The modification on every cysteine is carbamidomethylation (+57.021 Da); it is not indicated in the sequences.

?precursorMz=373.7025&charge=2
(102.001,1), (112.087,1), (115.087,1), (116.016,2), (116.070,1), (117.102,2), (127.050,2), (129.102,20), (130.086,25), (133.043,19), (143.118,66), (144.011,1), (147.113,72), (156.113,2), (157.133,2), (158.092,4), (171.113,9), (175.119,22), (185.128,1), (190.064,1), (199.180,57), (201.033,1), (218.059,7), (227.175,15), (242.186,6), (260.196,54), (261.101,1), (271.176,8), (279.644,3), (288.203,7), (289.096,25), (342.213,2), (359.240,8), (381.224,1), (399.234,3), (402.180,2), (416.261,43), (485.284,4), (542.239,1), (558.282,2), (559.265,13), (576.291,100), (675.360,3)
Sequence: AVCGALR 99%
Theoretical neutral mass: 745.3905 Da | Explained intensity: 56% | Bonds covered: 6 of 6 | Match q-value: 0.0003 | Order taken from the database: none
Fragment annotation: 112.087 = immonium R-NH3; 133.043 = immonium C(cam); 143.118 = a2; 157.133 = AL-CO internal; 158.092 = y1-NH3; 171.113 = b2; 175.119 = y1; 185.128 = AL internal; 190.064 = CG-CO internal; 218.059 = CG internal; 271.176 = y2-NH3; 288.203 = y2; 289.096 = CGA internal; 342.213 = y3-NH3; 359.240 = y3; 399.234 = y4-NH3; 402.180 = CGAL internal; 416.261 = y4; 559.265 = y5-NH3; 576.291 = y5; 675.360 = y6

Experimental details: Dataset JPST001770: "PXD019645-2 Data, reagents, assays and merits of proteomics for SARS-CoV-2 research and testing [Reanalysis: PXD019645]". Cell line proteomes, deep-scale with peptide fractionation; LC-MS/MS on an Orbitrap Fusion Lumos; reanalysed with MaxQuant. Protease for the digest: trypsin. Measurements were performed with Orbitrap Fusion Lumos as the instrument.